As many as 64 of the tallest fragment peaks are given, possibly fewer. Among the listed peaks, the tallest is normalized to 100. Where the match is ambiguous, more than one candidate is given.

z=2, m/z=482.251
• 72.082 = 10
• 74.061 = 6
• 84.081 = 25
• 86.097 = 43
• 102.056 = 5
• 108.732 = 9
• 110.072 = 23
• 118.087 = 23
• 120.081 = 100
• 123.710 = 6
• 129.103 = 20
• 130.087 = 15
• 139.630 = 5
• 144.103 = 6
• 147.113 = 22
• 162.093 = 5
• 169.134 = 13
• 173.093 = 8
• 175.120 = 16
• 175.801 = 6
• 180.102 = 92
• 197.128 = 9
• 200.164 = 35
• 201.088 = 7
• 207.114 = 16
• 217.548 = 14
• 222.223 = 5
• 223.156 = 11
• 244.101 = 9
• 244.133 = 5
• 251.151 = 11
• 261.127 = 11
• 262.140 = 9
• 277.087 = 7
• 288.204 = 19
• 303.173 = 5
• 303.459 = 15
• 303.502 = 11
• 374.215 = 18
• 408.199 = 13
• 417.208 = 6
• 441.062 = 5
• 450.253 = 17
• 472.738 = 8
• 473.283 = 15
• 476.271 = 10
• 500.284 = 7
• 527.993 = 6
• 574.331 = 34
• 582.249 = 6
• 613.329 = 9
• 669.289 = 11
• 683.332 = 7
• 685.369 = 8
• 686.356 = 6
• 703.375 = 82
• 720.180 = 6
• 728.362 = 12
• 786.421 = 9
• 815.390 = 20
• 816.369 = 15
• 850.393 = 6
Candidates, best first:
1. LM[Oxidation]ETVAQR (confidence 99%)
Bond coverage: 5 of 7 | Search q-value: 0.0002 | Neutral mass: 962.487 Da | Order taken from the database: L1-M2, A6-Q7
Fragment matches: y6 703.38, immonium L/I 86.10, y5 574.33, y3 374.22, p-CH4SO(2+) 450.25, y1 175.12, y4 473.28, b2 261.13, immonium V 72.08, b2-CH4SO 197.13, y6-H2O 685.37, immonium T 74.06, immonium E 102.06

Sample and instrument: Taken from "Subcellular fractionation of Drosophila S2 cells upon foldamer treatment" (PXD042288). Source species: Drosophila melanogaster. Cells were separated with a subcellular protein fractionation kit with an adapted MNase step, then digested by iST with SP3. Peptides were run on nanoLC C18 with a 50-min gradient and DDA on a Q Exactive HF or Orbitrap Exploris 480. Proteins were proteolysed with trypsin. Precursors were fragmented using HCD; instrument: Q Exactive HF.